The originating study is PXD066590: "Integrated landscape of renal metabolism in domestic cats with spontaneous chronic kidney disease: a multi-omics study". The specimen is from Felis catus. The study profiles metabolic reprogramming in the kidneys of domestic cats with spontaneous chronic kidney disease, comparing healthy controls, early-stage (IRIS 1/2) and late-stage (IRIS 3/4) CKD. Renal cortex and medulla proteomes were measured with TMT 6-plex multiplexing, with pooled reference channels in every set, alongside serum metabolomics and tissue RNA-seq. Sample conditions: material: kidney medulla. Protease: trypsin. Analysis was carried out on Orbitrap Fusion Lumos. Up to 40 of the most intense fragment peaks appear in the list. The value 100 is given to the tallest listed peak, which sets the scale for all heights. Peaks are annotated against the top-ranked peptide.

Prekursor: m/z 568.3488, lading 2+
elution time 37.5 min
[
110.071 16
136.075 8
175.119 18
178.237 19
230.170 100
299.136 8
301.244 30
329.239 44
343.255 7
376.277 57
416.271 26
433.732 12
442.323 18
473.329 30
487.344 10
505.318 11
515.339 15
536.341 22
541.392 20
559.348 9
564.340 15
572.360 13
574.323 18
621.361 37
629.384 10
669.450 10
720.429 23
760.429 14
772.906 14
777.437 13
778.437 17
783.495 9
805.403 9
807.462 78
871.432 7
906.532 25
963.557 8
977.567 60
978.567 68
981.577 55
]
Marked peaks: cleaved tag (230.170), y6 (807.462), y1 (376.277), b1 (329.239), y4 (621.361), a1 (301.244), b2 (416.271), y5 (720.429), b3 (515.339), y3 (564.340), b6 (760.429), b4 (572.360), a3 (487.344), b5 (629.384), prec-18^2 (559.348)
ID: (+229.16)-VSVGGMK(+229.16)
ID confidence: secure
Also possible: -
Mods: a TMT 6/10/11-plex tag on the N-terminus and a TMT 6/10/11-plex tag on K7; Molecular formula: C44[13C]8H92N10[15N]2O13S; Calculated mass: 1134.6837 Da; Precursor error: -0.5 ppm; Intensity explained: 49%; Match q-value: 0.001; Source protein: Complement factor B (CFB, A0ABI7YSR0); Residues: 539-545; Species: Felis catus; Order not shown by the fragments: none
Likely interfering peptide: (+229.16)-VLVQNAAGSQEK(+229.16), 3+, precursor 568.00. Ions: b2 (442.323), y2 (505.318), b3 (541.392), b4 (669.450), y5 (777.437), b5 (783.495)